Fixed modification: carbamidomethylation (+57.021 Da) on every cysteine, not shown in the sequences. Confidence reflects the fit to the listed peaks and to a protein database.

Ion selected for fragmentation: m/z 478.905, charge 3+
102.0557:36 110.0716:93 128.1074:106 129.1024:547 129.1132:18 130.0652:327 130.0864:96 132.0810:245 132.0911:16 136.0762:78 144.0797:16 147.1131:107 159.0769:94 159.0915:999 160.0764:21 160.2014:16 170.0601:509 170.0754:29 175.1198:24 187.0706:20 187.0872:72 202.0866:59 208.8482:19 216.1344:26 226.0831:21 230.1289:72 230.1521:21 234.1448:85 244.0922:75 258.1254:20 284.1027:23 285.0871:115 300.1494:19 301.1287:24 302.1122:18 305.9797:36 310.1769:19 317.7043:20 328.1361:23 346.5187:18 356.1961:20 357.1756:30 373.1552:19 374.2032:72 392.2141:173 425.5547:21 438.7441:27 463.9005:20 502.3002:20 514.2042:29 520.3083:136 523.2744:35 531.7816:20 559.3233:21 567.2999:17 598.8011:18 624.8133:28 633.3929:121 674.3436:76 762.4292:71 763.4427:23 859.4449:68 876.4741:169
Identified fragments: {"102.06": "imm(E)", "129.10": "y1-H2O", "130.09": "y1-NH3", "147.11": "y1", "159.08": "int. GT", "159.09": "imm(W)", "187.07": "int. DA", "216.13": "y2-H2O", "226.08": "int. NE-H2O", "230.13": "int. AW-CO", "234.14": "y2", "244.09": "int. NE", "258.13": "int. AW", "284.10": "b2-H2O", "301.13": "int. WN", "302.11": "b2", "357.18": "int. NEL", "374.20": "y4-H2O", "392.21": "y4", "438.74": "y8 2+", "502.30": "y5-H2O", "520.31": "y5", "523.27": "y9-NH3 2+", "531.78": "y9 2+", "567.30": "y10 2+", "624.81": "y11 2+", "633.39": "y6", "762.43": "y7", "859.44": "y8-NH3", "876.47": "y8"}
Interpretation: WDAWNELKGTSK [99%]
Formula: C65H95N17O20
Measured neutral mass: 1433.693 Da

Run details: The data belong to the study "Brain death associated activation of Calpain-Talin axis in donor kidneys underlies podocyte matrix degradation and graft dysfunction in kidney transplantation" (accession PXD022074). This sample is of Homo sapiens origin. The sample: run type: fraction series; material: kidney cortex biopsy, pooled; fraction: gel slice 24. Digested with trypsin. Measurements were performed with Q Exactive HF as the instrument.